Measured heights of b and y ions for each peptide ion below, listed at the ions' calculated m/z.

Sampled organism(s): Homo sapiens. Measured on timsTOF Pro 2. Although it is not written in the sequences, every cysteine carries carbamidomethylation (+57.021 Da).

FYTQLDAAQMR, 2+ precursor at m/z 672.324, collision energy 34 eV
  306.159:22 (y2)
  311.139:72 (b2)
  412.187:35 (b3)
  434.218:8 (y3)
  505.255:22 (y4)
  540.245:30 (b4)
  576.292:83 (y5)
  653.329:48 (b5)
  691.319:100 (y6)
  804.403:99 (y7)
  932.462:45 (y8)
  1033.510:45 (y9)

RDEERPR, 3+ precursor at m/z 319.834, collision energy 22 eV
  265.614:42 (b4 2+)
  272.135:35 (b2)
  272.172:58 (y2)
  279.161:73 (y4 2+)
  343.664:39 (b5 2+)
  343.683:58 (y5 2+)
  392.191:40 (b6 2+)
  401.178:57 (b3)
  401.196:100 (y6 2+)
  530.221:35 (b4)
  801.385:9 (y6)

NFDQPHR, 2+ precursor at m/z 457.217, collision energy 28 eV
  262.119:47 (b2)
  312.178:22 (y2)
  377.146:21 (b3)
  409.231:100 (y3)
  505.204:22 (b4)
  537.289:42 (y4)
  652.316:62 (y5)
  799.385:10 (y6)

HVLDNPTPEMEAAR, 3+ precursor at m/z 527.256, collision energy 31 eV
  237.135:18 (b2)
  402.189:20 (y7 2+)
  446.236:28 (y4)
  465.246:14 (b4)
  501.240:5 (y9 2+)
  577.276:21 (y5)
  579.289:100 (b5)
  706.319:15 (y6)
  777.389:9 (b7)
  803.372:43 (y7)

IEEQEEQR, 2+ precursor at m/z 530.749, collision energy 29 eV
  243.134:24 (b2)
  303.178:37 (y2)
  372.177:24 (b3)
  432.220:35 (y3)
  500.235:9 (b4)
  561.263:82 (y4)
  629.278:36 (b5)
  689.321:35 (y5)
  818.364:100 (y6)
  947.406:9 (y7)

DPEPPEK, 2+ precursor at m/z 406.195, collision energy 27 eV
  213.087:7 (b2)
  276.155:11 (y2)
  342.130:18 (b3)
  373.208:36 (y3)
  439.182:14 (b4)
  470.261:100 (y4)
  599.304:18 (y5)
  696.356:6 (y6)